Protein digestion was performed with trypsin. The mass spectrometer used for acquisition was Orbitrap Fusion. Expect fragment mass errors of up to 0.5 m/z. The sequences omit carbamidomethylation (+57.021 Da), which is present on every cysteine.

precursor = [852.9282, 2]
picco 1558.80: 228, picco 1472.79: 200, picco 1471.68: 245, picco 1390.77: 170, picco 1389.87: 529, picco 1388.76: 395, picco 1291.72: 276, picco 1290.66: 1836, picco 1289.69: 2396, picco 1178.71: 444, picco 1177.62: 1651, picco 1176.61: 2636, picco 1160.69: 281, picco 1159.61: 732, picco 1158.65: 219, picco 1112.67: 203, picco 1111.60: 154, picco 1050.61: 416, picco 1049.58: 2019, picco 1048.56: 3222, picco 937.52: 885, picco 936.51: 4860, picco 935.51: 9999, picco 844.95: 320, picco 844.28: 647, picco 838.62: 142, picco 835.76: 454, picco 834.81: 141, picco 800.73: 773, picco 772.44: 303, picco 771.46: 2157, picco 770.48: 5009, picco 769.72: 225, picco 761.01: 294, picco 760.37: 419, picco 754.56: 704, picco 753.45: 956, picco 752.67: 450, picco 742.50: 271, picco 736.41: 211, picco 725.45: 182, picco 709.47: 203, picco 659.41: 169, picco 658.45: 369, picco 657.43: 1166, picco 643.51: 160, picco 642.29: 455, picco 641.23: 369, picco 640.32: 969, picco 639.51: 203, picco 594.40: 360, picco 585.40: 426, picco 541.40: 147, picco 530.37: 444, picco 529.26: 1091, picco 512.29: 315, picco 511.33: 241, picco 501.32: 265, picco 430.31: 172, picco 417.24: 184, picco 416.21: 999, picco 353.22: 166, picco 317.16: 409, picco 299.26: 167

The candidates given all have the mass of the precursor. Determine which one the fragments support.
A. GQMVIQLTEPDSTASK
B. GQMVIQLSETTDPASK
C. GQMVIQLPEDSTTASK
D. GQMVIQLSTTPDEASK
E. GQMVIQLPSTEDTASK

Choose C, GQMVIQLPEDSTTASK.

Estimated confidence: high
Peak identities: 317.16 = b3; 416.21 = b4; 417.24 = b4 iso1; 501.32 = a5; 511.33 = b5-H2O; 512.29 = b5-NH3; 529.26 = b5; 530.37 = b5 iso1; 594.40 = y6; 639.51 = b6-H2O; 640.32 = b6-NH3; 641.23 = b6-NH3 iso1; 657.43 = b6; 658.45 = b6 iso1; 709.47 = y7; 742.50 = a7; 753.45 = b7-NH3; 760.37 = y14^2; 770.48 = b7; 771.46 = b7 iso1; 935.51 = y9; 936.51 = y9 iso1; 1048.56 = y10; 1049.58 = y10 iso1; 1111.60 = b10; 1158.65 = y11-H2O; 1159.61 = y11-NH3; 1160.69 = y11-NH3 iso1; 1176.61 = y11; 1177.62 = y11 iso1; 1289.69 = y12; 1290.66 = y12 iso1; 1388.76 = y13; 1471.68 = b14; 1472.79 = b14 iso1; 1558.80 = b15